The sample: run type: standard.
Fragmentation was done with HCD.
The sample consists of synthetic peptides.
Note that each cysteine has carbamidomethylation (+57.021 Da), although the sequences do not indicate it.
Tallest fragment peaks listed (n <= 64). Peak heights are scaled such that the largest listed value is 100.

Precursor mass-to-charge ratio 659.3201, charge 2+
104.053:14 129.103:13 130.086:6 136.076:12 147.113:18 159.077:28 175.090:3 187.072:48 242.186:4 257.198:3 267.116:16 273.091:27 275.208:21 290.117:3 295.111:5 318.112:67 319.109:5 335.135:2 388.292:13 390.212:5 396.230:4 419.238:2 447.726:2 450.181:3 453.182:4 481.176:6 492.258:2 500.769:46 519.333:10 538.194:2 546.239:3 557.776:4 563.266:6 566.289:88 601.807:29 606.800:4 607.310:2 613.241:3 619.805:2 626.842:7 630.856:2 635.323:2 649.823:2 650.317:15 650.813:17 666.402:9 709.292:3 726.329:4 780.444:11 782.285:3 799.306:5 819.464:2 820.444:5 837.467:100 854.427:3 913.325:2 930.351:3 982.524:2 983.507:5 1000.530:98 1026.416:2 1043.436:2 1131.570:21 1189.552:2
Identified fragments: 147.113 (y1 +K), 275.208 (y2 +K), 388.292 (y3 +L), 519.333 (y4 +M), 666.402 (y5 +F), 780.444 (y6 +N), 837.467 (y7 +G), 419.238 (y7^2), 1000.530 (y8 +Y), 500.769 (y8^2), 1131.570 (y9 +M), 566.289 (y9^2), 601.807 (y10^2 +A), 187.072 (b2 +DA), 318.112 (b3 +M), 481.176 (b4 +Y), 538.194 (b5 +G), 799.306 (b7 +NF), 930.351 (b8 +M), 1043.436 (b9 +L), 129.103 (y1-H2O), 130.086 (y1-NH3), 257.198 (y2-H2O), 820.444 (y7-NH3), 983.507 (y8-NH3), 492.258 (y8-NH3^2), 557.776 (y9-NH3^2), 782.285 (b7-NH3), 913.325 (b8-NH3), 1026.416 (b9-NH3), 159.077 (a2), 290.117 (a3), 453.182 (a4), 650.317 (precursor-H2O^2), 650.813 (precursor-NH3^2), 242.186 (LK internal), 267.116 (MY-CO internal), 295.111 (MY internal), 335.135 (YGN internal), 450.181 (GNFM internal), 104.053 (immonium M), 136.076 (immonium Y)
Top candidate: DAMYGNFMLKK - 99%
Modified residues: none; Chemical formula: C59H92N14O16S2; Calculated mass: 1316.6257 Da; Precursor mass error: -0.1 ppm; Explained intensity: 89%; Neutral mass: 1316.626 Da